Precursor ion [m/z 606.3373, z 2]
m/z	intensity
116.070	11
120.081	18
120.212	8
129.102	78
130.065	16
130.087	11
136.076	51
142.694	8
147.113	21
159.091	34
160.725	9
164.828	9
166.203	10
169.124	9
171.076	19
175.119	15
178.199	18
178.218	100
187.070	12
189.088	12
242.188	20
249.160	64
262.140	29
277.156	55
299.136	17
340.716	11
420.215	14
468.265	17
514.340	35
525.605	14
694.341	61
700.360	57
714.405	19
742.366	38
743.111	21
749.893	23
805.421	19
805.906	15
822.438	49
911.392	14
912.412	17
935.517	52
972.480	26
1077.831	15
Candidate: YLLKGEFVDK
Assignment confidence: secure
Modified residues: none
Calculated monoisotopic mass: 1210.6598 Da
Organism: Macaca mulatta
Labelled peaks:
  147.113 y1 +K
  262.140 y2 +D
  694.341 y6
  822.438 y7 +K
  935.517 y8 +L
  468.265 y8++
  277.156 b2 +YL
  129.102 y1-H2O
  130.087 y1-NH3
  249.160 a2
  120.081 Imm-F
  136.076 Imm-Y

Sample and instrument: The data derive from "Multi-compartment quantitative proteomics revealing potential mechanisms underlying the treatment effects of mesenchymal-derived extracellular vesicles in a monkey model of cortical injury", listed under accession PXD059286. Source species: Macaca mulatta. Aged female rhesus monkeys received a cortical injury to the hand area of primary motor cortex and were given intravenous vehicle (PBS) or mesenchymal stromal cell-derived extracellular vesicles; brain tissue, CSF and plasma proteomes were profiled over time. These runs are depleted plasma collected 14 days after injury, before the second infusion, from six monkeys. The sample was digested using trypsin. Which instrument and fragmentation? Orbitrap Fusion Lumos and HCD.